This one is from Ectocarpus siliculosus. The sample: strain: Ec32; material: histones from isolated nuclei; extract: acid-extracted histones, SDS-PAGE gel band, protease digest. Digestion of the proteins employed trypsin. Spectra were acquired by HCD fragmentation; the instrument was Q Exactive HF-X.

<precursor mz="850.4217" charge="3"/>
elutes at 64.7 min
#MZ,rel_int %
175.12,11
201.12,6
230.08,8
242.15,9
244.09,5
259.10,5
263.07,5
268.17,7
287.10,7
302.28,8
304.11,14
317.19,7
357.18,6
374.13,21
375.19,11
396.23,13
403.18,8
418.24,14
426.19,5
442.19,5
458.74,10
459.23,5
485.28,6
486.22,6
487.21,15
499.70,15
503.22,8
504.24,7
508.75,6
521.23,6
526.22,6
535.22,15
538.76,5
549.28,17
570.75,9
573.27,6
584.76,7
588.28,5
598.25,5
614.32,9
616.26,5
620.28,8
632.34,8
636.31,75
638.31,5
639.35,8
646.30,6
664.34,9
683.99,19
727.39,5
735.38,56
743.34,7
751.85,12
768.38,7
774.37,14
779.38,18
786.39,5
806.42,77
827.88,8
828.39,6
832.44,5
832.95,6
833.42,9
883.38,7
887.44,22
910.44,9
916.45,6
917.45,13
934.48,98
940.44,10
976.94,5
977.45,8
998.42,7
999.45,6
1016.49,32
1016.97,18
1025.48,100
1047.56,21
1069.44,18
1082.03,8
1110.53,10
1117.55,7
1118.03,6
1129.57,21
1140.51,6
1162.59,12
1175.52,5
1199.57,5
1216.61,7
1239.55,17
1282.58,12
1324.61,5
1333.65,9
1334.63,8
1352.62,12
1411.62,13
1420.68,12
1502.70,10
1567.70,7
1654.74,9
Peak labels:
175.12,y1
201.12,int LS
230.08,int ND
242.15,int QI
244.09,int DQ
259.10,int SGN
287.10,int GND
304.11,b3
317.19,y3
357.18,int DQI
374.13,int SGND
403.18,b4
418.24,y4
458.74,y9-18^2
459.23,y9-17^2
508.75,b9^2
549.28,y5
636.31,y6
646.30,b6
735.38,y7
743.34,b14-17^2
751.85,b14^2
774.37,b7
806.42,y8
887.44,b8
917.45,y9-17
934.48,y9
999.45,b9-17
1016.49,b9
1047.56,y10
1129.57,b10
1162.59,y11
1199.57,b11-17
1216.61,b11
1333.65,y13
1420.68,y14
1502.70,b14
Suggested sequence: TSDVKDQIELSGNDIQAVSMTAAR (prob. 0.99)
PTMs: none
Formula: C104H177N31O41S
Calculated monoisotopic mass: 2548.2439 Da
Precursor error: -0.2 ppm
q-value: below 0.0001
Order taken from the database: T1-D3, K5-D6, G12-N13
Likely interfering peptide: GRGGSTGYDM(+15.99)AVALPGLQSGVEGDAEMFKENNK (4+), giving y4 504.24, b7 573.27, y5 632.34, y7 910.44, b11 1069.44, y9 1110.53, b13 1239.55, y11 1282.58, b14 1352.62, y12 1411.62, y14 1567.70, y15 1654.74